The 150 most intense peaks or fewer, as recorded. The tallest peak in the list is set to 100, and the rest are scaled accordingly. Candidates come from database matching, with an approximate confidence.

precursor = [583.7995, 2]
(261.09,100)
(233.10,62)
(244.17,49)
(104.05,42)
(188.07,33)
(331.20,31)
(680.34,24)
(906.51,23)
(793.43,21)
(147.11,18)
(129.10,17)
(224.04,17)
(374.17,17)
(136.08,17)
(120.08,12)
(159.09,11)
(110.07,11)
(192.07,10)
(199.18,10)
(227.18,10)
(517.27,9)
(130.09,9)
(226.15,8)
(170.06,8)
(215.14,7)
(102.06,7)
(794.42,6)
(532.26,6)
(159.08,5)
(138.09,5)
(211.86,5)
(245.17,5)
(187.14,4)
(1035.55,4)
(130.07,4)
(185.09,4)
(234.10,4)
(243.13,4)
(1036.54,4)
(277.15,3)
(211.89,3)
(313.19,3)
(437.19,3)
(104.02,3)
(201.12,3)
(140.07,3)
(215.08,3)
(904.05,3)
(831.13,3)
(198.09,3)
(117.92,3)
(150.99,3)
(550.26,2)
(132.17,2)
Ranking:
1. MEILYWSPK (prob. 0.99)
Modified residues: none
Molecular formula: C56H83N11O14S
Monoisotopic mass: 1165.5842 Da
Precursor error: +0.2 ppm
Intensity explained: 76%
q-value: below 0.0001
Protein: Putative acetyltransferase YjbC (yjbC, O31601)
Peak identities:
102.06	E immonium
104.05	M immonium
129.10	y1-H2O
130.09	y1-NH3
136.08	Y immonium
147.11	y1
159.09	W immonium
185.09	internal SP
199.18	internal IL-CO
215.14	internal EI-CO
226.15	y2-H2O
227.18	internal IL
233.10	a2
234.10	a2 M+1
243.13	internal EI
244.17	y2
245.17	y2 M+1
261.09	b2
277.15	internal LY
313.19	y3-H2O
331.20	y3
374.17	b3
517.27	y4
680.34	y5
793.43	y6
906.51	y7
1035.55	y8

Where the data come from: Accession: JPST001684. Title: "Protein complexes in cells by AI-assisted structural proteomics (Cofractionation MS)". Sample origin: Bacillus subtilis subsp. subtilis str. 168. Sample conditions: strain: 168. The proteins underwent trypsin digestion. Spectra were acquired on Q Exactive.